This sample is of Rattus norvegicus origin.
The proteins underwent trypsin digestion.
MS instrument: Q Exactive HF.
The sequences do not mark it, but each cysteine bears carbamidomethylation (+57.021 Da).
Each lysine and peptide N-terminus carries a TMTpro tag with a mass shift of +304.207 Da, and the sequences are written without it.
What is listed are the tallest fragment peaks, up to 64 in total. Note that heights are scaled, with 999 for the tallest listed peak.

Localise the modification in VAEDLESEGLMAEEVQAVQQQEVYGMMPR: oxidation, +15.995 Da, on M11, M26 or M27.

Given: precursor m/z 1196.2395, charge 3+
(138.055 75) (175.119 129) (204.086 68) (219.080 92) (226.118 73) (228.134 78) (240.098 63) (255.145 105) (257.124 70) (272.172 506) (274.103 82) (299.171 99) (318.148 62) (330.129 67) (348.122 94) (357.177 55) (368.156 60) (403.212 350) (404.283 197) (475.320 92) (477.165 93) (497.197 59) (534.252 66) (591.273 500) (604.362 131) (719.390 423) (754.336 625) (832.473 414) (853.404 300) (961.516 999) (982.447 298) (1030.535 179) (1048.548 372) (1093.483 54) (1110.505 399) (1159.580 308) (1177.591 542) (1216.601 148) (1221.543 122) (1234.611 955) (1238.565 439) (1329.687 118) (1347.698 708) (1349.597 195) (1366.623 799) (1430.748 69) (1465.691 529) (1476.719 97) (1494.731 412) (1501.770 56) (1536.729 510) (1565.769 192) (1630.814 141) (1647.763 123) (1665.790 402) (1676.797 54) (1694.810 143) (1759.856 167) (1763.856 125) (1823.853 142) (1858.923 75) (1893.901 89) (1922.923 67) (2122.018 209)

Answer: M11 (VAEDLESEGLM(+15.99)AEEVQAVQQQEVYGMMPR). Putting the modification on M11 matches y6+ at 754.336, y11+ at 1366.623 and y12+ at 1465.691; putting it on M26 does not. ion(s): y6+ at 754.336, y11+ at 1366.623 and y12+ at 1465.691 | fits: M11 | does not fit: M27.

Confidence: very high, 99%
Peak assignments: 175.119 y1+ | 219.080 internal-M(+15.99)A | 228.134 internal-VQ | 255.145 y2-NH3+ | 257.124 internal-QQ | 272.172 y2+ | 274.103 internal-SEG | 299.171 internal-VQA | 318.148 internal-GLM(+15.99) | 330.129 internal-AEE | 348.122 internal-M(+15.99)AE | 357.177 internal-EVQ | 403.212 y3+ | 404.283 b1+ | 475.320 b2+ | 477.165 internal-M(+15.99)AEE | 534.252 y4+ | 591.273 y5+ | 604.362 b3+ | 719.390 b4+ | 754.336 y6+ | 832.473 b5+ | 853.404 y7+ | 961.516 b6+ | 982.447 y8+ | 1030.535 b7-H2O+ | 1048.548 b7+ | 1093.483 y9-NH3+ | 1110.505 y9+ | 1159.580 b8-H2O+ | 1177.591 b8+ | 1216.601 b9-H2O+ | 1221.543 y10-NH3+ | 1234.611 b9+ | 1238.565 y10+ | 1329.687 b10-H2O+ | 1347.698 b10+ | 1349.597 y11-NH3+ | 1366.623 y11+ | 1465.691 y12+ | 1476.719 b11-H2O+ | 1494.731 b11+ | 1501.770 b12-CH4SO+ | 1536.729 y13+ | 1565.769 b12+ | 1630.814 b13-CH4SO+ | 1647.763 y14-NH3+ | 1676.797 b13-H2O+ | 1694.810 b13+ | 1759.856 b14-CH4SO+ | 1763.856 y15+ | 1823.853 b14+ | 1858.923 b15-CH4SO+ | 1922.923 b15+ | 2122.018 b17+